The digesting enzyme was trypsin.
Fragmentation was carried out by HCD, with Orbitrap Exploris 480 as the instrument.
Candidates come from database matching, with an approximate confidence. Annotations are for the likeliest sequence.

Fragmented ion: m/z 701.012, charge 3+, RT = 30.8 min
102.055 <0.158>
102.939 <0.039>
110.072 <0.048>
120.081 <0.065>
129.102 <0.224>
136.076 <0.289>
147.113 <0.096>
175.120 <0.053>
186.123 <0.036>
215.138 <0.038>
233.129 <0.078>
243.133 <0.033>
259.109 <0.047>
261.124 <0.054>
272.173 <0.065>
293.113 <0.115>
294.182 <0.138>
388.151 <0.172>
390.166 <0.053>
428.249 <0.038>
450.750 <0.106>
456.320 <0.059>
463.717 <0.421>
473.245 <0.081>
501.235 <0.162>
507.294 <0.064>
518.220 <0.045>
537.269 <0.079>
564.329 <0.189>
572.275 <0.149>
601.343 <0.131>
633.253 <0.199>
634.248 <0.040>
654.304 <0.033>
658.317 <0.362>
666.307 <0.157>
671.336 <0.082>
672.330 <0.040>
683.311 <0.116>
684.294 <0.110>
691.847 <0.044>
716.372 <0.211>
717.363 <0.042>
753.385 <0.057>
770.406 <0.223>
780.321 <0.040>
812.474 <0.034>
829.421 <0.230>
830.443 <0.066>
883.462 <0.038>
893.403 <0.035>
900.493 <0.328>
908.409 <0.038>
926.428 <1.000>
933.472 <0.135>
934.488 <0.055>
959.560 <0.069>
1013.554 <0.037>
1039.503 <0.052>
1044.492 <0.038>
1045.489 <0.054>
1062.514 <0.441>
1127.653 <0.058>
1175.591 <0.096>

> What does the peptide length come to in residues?
17 residues in total.

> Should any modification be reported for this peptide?
Modifications to report: none.

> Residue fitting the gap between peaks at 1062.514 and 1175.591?
The gap is 113.077, which matches leucine or isoleucine (L/I), residue mass 113.084.

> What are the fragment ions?
147.113  y1+ +K
294.182  y2+ +F
537.269  y4+ +QD
666.307  y5+ +E
926.428  y7+ +PY
463.717  y7++
1039.503  y8+ +I
186.123  b2+ +GK
428.249  b4+ +LE
671.336  b6+ +NE
770.406  b7+ +V
933.472  b8+ +Y
1062.514  b9+ +E
1175.591  b10+ +I
129.102  y1-H2O+
908.409  y7-H2O+
893.403  y14-NH3++
654.304  b6-NH3+
753.385  b7-NH3+
1044.492  b9-H2O+
1045.489  b9-NH3+
215.138  internal LE-CO
233.129  internal PY-CO
243.133  internal LE
261.124  internal PY
293.113  internal YE
390.166  internal PYE
633.253  internal PYEQD
780.321  internal PYEQDF
102.055  Imm-E
120.081  Imm-F
136.076  Imm-Y

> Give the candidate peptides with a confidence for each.
GKLENEVYEIPYEQDFK (99%)